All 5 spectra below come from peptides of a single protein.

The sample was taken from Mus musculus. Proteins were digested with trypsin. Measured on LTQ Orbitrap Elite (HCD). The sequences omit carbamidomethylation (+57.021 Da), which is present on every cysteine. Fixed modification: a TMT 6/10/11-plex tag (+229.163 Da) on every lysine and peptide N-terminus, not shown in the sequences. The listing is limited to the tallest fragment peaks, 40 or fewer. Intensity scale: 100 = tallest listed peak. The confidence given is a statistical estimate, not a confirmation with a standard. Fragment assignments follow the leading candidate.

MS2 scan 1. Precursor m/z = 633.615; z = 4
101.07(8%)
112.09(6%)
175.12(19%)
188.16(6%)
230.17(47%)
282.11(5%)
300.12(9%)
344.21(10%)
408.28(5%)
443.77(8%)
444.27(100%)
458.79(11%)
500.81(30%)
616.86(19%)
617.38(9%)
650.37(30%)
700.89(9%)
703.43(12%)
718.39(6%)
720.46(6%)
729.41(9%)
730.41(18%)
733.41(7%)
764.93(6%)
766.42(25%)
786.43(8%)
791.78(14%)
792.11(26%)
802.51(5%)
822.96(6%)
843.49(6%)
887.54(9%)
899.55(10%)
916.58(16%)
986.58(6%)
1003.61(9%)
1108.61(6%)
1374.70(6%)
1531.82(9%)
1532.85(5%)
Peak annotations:
imm Q 101.07
imm R-NH3 112.09
y1 175.12
intact tag 230.17
internal PSD-H2O 282.11
internal PSD 300.12
b1 344.21
b4 2+ 444.27
y6 2+ 458.79
b5 2+ 500.81
y9 2+ 616.86
b8 2+ 650.37
b9 2+ 700.89
y4-NH3 703.43
y4 720.46
b10 2+ 764.93
y12 2+ 766.42
y13 2+ 822.96
b4 887.54
y6-NH3 899.55
y6 916.58
y7-NH3 986.58
y7 1003.61
y12 1531.82
Sequences that fit:
1. NAKDIPSDTQSPVSTKR | 99%

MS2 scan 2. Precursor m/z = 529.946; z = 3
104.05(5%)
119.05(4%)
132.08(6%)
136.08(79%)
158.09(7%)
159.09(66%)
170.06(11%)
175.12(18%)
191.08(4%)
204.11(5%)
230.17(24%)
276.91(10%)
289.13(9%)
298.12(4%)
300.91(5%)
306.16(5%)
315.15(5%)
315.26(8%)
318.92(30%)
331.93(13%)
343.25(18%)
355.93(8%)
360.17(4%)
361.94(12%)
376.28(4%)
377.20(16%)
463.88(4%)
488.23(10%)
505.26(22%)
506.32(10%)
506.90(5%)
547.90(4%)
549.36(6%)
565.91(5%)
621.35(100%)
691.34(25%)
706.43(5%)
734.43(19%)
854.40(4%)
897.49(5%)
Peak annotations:
imm M 104.05
imm Y 136.08
y1-NH3 158.09
imm W 159.09
y1 175.12
intact tag 230.17
y2-NH3 289.13
y2 306.16
internal WQ 315.15
a1 315.26
b1 343.25
y3-NH3 360.17
y3 377.20
y4-NH3 488.23
y4 505.26
b2 506.32
b3 621.35
y5 691.34
a4 706.43
b4 734.43
y6 854.40
b5 897.49
Sequences that fit:
1. LYDLYWQAMR | 99%

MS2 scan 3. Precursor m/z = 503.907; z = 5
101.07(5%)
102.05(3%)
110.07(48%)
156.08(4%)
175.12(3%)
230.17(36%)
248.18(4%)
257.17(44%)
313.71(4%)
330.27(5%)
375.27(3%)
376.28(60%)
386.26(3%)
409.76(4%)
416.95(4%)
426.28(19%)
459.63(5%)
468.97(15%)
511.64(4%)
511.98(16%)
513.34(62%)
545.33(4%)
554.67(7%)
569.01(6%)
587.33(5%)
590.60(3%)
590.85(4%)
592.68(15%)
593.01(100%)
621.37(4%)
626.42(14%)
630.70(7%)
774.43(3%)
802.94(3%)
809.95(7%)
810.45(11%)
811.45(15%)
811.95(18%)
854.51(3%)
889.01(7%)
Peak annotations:
imm Q 101.07
imm E 102.05
imm H 110.07
intact tag 230.17
y2 2+ 257.17
y3 2+ 313.71
y1 376.28
b4 2+ 409.76
b6 3+ 426.28
b7 3+ 468.97
b8 3+ 511.98
y2 513.34
b9 3+ 554.67
b10 3+ 593.01
y3 626.42
b11 3+ 630.70
b10 2+ 889.01
Sequences that fit:
1. SKGSTKQEQDLLHK | 99%

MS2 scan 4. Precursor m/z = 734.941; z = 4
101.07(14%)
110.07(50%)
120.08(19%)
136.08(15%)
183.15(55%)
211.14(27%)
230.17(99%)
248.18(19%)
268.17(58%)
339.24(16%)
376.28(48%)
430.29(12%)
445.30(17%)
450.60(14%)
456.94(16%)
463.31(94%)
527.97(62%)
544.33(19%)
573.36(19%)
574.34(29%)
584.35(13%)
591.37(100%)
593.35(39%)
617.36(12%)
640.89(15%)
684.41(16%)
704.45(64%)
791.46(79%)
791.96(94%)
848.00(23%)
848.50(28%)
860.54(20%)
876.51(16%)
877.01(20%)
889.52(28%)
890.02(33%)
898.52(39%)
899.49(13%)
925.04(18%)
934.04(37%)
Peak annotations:
imm Q 101.07
imm H 110.07
internal PL-CO 183.15
internal PL 211.14
intact tag 230.17
internal PLG 268.17
y1 376.28
b2 430.29
y2-H2O 445.30
y2 463.31
b10 3+ 527.97
b3 544.33
y3-H2O 573.36
y3-NH3 574.34
b6 2+ 584.35
y3 591.37
b7 2+ 640.89
b8 2+ 684.41
y4 704.45
b10 2+ 791.46
b10 2+ isotope 791.96
b11 2+ 848.00
b11 2+ isotope 848.50
y6 860.54
b12-H2O 2+ 889.52
b12-NH3 2+ 890.02
b12 2+ 898.52
b13-H2O 2+ 925.04
b13 2+ 934.04
Sequences that fit:
1. TVNHEKLSVDLTAPLGVLQSK | 99%

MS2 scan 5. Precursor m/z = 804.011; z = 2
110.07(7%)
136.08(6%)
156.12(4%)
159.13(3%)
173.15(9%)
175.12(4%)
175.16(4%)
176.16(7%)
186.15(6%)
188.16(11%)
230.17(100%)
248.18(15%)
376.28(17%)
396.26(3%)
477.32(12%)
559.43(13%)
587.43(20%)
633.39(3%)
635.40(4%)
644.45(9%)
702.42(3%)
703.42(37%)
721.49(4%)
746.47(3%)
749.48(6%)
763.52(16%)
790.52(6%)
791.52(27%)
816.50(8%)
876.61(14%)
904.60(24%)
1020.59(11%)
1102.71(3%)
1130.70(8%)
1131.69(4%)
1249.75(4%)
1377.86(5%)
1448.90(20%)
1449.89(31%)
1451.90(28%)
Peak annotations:
intact tag 230.17
y1 376.28
y2 477.32
a1 559.43
b1 587.43
b2 644.45
y4 703.42
a3 763.52
b3 791.52
y5 816.50
a4 876.61
b4 904.60
y7 1020.59
a6 1102.71
b6 1130.70
Sequences that fit:
1. KGFLPETK | 99%

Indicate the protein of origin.
Myb-binding protein 1A (Mybbp1a, Q7TPV4).

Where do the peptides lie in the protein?
SKGSTKQEQDLLHK (861-874), TVNHEKLSVDLTAPLGVLQSK (1092-1112), LYDLYWQAMR (1132-1141), NAKDIPSDTQSPVSTKR (1154-1170), KGFLPETK (1173-1180).

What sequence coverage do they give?
Coverage = 70/1344 residues = 5%.